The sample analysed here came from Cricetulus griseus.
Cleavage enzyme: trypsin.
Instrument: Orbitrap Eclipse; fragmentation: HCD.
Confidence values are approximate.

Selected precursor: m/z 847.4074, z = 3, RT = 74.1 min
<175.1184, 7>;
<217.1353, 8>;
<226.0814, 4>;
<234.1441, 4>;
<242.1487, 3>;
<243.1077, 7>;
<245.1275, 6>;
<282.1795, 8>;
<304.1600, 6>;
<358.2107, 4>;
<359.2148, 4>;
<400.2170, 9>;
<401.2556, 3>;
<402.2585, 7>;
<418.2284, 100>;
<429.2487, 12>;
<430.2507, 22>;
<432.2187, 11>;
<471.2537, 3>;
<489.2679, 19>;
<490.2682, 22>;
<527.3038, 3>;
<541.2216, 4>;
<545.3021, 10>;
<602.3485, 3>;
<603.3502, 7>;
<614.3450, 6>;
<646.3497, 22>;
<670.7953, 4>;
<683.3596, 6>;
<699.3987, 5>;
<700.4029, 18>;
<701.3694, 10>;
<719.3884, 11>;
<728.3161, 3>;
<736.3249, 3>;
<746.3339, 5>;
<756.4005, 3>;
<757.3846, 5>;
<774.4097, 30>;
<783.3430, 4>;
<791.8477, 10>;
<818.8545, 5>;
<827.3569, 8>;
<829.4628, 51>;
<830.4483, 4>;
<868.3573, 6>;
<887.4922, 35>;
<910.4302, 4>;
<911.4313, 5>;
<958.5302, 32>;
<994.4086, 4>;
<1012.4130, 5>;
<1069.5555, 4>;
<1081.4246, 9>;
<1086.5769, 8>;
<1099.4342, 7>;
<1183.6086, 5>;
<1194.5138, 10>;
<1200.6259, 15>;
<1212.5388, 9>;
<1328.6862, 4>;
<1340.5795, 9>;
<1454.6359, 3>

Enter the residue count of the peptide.
22 residues.

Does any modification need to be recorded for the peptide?
No reportable modification.

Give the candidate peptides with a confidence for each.
IMQDHNEGSSLQNQALQTLQER (prob. 0.99)

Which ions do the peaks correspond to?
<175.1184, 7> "y1";
<217.1353, 8> "a2";
<226.0814, 4> "none";
<234.1441, 4> "none";
<242.1487, 3> "internal LQ";
<243.1077, 7> "internal QN";
<245.1275, 6> "b2";
<282.1795, 8> "none";
<304.1600, 6> "y2";
<358.2107, 4> "none";
<359.2148, 4> "none";
<400.2170, 9> "none";
<401.2556, 3> "none";
<402.2585, 7> "none";
<418.2284, 100> "none";
<429.2487, 12> "none";
<430.2507, 22> "none";
<432.2187, 11> "y3";
<471.2537, 3> "y8-NH3++";
<489.2679, 19> "none";
<490.2682, 22> "none";
<527.3038, 3> "none";
<541.2216, 4> "b10-H2O++";
<545.3021, 10> "y4";
<602.3485, 3> "none";
<603.3502, 7> "none";
<614.3450, 6> "none";
<646.3497, 22> "y5";
<670.7953, 4> "b12++";
<683.3596, 6> "none";
<699.3987, 5> "none";
<700.4029, 18> "none";
<701.3694, 10> "none";
<719.3884, 11> "none";
<728.3161, 3> "none";
<736.3249, 3> "none";
<746.3339, 5> "none";
<756.4005, 3> "y6-H2O";
<757.3846, 5> "y6-NH3";
<774.4097, 30> "y6";
<783.3430, 4> "b14-NH3++";
<791.8477, 10> "b14++";
<818.8545, 5> "b15-NH3++";
<827.3569, 8> "b15++";
<829.4628, 51> "none";
<830.4483, 4> "none";
<868.3573, 6> "b7";
<887.4922, 35> "y7";
<910.4302, 4> "none";
<911.4313, 5> "none";
<958.5302, 32> "y8";
<994.4086, 4> "b9-H2O";
<1012.4130, 5> "b9";
<1069.5555, 4> "y9-NH3";
<1081.4246, 9> "b10-H2O";
<1086.5769, 8> "y9";
<1099.4342, 7> "b10";
<1183.6086, 5> "y10-NH3";
<1194.5138, 10> "b11-H2O";
<1200.6259, 15> "y10";
<1212.5388, 9> "b11";
<1328.6862, 4> "y11";
<1340.5795, 9> "b12";
<1454.6359, 3> "b13"

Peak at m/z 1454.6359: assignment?
The peak at m/z 1454.6359 is assigned to b13, which represents the first 13 residues (IMQDHNEGSSLQN), charge 1+.